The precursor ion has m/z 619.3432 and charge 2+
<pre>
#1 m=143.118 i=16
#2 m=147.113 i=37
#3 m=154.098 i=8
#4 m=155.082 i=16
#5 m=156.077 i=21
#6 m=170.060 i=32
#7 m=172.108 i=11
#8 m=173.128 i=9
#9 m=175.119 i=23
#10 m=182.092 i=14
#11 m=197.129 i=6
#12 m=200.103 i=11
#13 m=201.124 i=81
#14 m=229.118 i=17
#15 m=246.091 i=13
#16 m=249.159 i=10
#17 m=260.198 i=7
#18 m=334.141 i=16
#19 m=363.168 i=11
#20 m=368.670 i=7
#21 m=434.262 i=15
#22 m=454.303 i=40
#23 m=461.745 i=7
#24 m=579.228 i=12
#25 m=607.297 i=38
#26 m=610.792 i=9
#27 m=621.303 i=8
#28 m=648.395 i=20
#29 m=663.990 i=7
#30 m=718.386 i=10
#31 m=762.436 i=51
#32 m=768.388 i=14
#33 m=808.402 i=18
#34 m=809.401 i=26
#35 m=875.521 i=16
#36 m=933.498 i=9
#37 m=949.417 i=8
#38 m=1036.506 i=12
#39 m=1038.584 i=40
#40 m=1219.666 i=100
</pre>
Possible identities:
1. QAYLNTISSLK (almost certain, 99%)
Mods: none; Calculated mass: 1236.6714 Da; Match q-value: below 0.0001; Source protein: A-kinase anchor protein 9 (Akap9, Q70FJ1); Protein positions: 2882-2892; Neutral mass: 1236.672 Da; Stretches of unproven order: Q1-A2, T6-I7
Peak identities: 147.113 y1, 172.108 a2, 182.092 b2-H2O, 200.103 b2, 260.198 y2, 363.168 b3, 434.262 y4, 648.395 y6, 762.436 y7, 875.521 y8, 1038.584 y9

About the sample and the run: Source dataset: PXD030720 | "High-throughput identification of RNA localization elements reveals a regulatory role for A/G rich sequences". The sample under study is from Mus musculus. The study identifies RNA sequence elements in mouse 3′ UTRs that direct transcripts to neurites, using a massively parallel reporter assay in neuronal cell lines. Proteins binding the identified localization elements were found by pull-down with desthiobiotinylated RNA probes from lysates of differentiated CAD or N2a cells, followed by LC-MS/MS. Desthiobiotinylated in vitro transcribed RNA probes on streptavidin beads incubated with differentiated CAD or N2a cell lysate; eluates TCA-precipitated, microwave-assisted trypsin digestion; nanoAcquity UPLC with Q Exactive, HCD; MaxQuant label-free. Conditions of this sample: material: RNA pull-down eluate from differentiated neuronal cell lysate; extract: desthiobiotinylated RNA affinity purification. The digestion used trypsin. Acquisition instrument: Q Exactive HF. Fragments with a clear isotope pattern were recalculated as singly charged ions.